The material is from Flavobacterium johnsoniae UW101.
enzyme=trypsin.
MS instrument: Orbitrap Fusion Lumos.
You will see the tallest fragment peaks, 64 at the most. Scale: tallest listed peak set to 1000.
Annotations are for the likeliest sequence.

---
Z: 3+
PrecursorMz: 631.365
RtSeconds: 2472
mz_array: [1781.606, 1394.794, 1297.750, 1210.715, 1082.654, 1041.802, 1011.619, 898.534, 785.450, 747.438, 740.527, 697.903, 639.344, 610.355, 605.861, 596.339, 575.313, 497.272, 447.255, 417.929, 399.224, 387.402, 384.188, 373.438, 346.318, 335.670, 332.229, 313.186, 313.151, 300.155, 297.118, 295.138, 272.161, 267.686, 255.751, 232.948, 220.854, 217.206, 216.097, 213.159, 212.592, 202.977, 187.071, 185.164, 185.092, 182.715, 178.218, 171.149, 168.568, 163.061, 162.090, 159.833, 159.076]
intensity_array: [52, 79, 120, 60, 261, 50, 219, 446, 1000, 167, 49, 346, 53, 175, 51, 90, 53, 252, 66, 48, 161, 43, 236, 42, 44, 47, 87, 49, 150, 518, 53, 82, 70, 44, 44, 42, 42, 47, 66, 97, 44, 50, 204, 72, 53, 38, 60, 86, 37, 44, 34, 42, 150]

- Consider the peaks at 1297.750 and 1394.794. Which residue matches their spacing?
  The gap comes to 97.044. The residue that fits is proline (P), residue mass 97.053.

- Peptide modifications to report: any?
  None to report.

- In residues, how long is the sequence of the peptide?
  It has 18 residues.

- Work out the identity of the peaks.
  332.229,y3 +GKK
447.255,y4 +D
575.313,y5 +Q
785.450,y7 +PI
898.534,y8 +I
1011.619,y9 +I
1082.654,y10 +A
1210.715,y11 +Q
605.861,y11²⁺
1297.750,y12 +S
1394.794,y13 +P
697.903,y13²⁺
747.438,y14²⁺ +V
187.071,b2 +DA
300.155,b3 +I
399.224,b4 +V
159.076,a2
272.161,a3
185.092,internal PS
185.164,internal IV-CO
213.159,internal IV
216.097,internal SQ
295.138,internal PSQ-H2O
313.151,internal PSQ
313.186,internal QAI
384.188,internal PSQA
497.272,internal PSQAI
610.355,internal PSQAII
639.344,internal PIQDGK

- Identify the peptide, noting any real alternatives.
  DAIVVPSQAIIPIQDGKK (secure)

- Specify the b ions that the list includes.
  b2, b3 and b4.